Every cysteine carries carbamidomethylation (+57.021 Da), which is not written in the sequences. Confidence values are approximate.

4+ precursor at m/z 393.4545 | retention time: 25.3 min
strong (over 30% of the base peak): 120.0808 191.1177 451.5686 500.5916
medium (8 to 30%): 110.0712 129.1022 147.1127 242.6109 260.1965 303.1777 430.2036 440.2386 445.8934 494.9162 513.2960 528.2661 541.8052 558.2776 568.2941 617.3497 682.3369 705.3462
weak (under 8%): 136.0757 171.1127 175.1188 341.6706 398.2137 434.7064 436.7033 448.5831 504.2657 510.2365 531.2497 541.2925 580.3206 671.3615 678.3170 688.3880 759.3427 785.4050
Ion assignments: imm. H 110.0712; imm. F 120.0808; y(1) 175.1188; a(2) 191.1177; y(2) 303.1777; y(5)²⁺ 341.6706; y(6)²⁺ 398.2137; y(3) 440.2386; y(11)³⁺ 451.5686; y(12)³⁺ 500.5916; y(4) 568.2941; y(5) 682.3369; b(6) 705.3462
Likeliest peptide: AFGRWSALNQHQR
Probability: 99%
Modified residues: none
Precursor mass error: -1.5 ppm
Explained intensity: 56%
Order not fixed by the main ion series: G3-S6

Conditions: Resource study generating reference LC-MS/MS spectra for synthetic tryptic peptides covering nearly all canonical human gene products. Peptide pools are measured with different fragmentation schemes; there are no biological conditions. The sample: run type: standard. Frag. method: HCD. Source: synthetic peptides.